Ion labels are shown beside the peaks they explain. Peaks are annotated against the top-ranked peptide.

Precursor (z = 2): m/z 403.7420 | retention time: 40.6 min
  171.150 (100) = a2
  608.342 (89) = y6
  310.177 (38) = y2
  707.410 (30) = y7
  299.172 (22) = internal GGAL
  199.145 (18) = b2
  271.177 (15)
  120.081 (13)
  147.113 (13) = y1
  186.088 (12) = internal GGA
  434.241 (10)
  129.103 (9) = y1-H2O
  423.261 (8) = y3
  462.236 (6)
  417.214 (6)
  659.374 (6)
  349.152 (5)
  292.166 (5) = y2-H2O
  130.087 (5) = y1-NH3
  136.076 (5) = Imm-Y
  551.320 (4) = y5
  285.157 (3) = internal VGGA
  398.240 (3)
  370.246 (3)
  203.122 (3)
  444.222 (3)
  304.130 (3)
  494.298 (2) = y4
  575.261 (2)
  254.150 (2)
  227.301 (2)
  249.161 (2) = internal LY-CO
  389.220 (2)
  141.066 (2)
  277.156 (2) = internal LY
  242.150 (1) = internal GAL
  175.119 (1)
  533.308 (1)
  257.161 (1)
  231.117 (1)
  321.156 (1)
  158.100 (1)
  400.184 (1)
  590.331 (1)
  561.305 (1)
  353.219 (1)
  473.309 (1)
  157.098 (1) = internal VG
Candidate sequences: {"VVGGALYK": "99%"}
Modified residues: none
Elemental formula: C38H63N9O10
Theoretical neutral mass: 805.4698 Da
Mass error: -0.4 ppm
Share of listed intensity explained: 79%
Backbone bonds with an ion: 7 of 7
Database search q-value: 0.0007
Observed mass: 805.469 Da
Order not shown by the fragments: none

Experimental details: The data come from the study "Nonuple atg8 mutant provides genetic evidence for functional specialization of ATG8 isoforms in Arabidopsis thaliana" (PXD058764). Derived from Arabidopsis thaliana. Sample conditions: strain: Col-0; material: seedlings, 7-day-old; extract: streptavidin pull-down of biotinylated proteins, on-bead trypsin digest. The proteins underwent trypsin digestion. How were the spectra acquired? On Orbitrap Exploris 480, using HCD.